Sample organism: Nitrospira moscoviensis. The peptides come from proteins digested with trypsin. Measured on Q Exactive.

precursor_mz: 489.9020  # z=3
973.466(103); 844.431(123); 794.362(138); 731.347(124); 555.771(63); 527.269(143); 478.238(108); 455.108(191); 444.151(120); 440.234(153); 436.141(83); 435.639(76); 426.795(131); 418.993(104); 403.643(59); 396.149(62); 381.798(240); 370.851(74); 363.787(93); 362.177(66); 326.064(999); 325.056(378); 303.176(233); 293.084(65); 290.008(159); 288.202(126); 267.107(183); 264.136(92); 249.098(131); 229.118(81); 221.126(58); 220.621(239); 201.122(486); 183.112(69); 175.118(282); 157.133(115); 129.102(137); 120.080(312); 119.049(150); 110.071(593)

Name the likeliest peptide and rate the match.
DIEHELGFSHGAR
Conf.: secure, 99%

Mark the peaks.
175.118	y1 +R
303.176	y3 +GA
440.234	y4 +H
220.621	y4²⁺
527.269	y5 +S
264.136	y5²⁺
731.347	y7 +GF
844.431	y8 +L
973.466	y9 +E
555.771	y10²⁺ +H
370.851	y10³⁺
229.118	b2 +DI
794.362	b7
478.238	y9-H2O²⁺
201.122	a2
249.098	int(EH-H2O)
267.107	int(EH)
396.149	int(EHE)
110.071	H immonium
120.080	F immonium